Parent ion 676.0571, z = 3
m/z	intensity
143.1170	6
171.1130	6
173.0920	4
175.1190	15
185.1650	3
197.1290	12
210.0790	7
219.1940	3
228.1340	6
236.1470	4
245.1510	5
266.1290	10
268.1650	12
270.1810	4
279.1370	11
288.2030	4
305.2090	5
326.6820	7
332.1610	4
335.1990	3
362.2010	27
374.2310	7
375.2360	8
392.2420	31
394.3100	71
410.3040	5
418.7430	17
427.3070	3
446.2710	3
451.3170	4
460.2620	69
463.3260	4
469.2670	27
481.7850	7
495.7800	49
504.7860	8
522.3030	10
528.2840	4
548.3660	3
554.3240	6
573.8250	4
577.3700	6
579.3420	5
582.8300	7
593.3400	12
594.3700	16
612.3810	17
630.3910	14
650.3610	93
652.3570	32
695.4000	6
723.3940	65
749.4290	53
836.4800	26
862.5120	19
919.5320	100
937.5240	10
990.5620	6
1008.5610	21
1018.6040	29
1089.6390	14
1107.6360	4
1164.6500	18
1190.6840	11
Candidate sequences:
  [iTRAQ8plex]-SPYALTAVGLVGAFSLR - secure, 99%
Molecular formula: C87[13C]7H152N23[15N]O25
Calculated mass: 2025.1566 Da
Precursor error: -3.5 ppm
Explained intensity: 57%
Bond coverage: 15 of 16
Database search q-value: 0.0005
Species: Phaeodactylum tricornutum
Measured neutral mass: 2025.149 Da
Order not fixed by the main ion series: P2-Y3
Peak labels:
- y1 +R, 175.1190
- y2 +L, 288.2030
- y3 +S, 375.2360
- y4 +F, 522.3030
- y5 +A, 593.3400
- y6 +G, 650.3610
- y7 +V, 749.4290
- y8 +L, 862.5120
- y9 +G, 919.5320
- y10 +V, 1018.6040
- y11 +A, 1089.6390
- y12 +T, 1190.6840
- b1 +[iTRAQ8plex]-S, 392.2420
- b3 +PY, 652.3570
- b4 +A, 723.3940
- b5 +L, 836.4800
- b6 +T, 937.5240
- b7 +A, 1008.5610
- b8 +V, 1107.6360
- b9 +G, 1164.6500
- b7-18, 990.5620
- a4, 695.4000
- internal-AV-28, 143.1170
- internal-AV, 171.1130
- internal-TA, 173.0920
- internal-AVG, 228.1340
- internal-VGL, 270.1810
- internal-PYA, 332.1610

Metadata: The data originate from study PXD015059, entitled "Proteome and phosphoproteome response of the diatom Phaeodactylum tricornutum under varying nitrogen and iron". Species of origin: Phaeodactylum tricornutum. Sample conditions: material: cells. Proteins were proteolysed with trypsin. Analysis was carried out on LTQ Orbitrap Velos.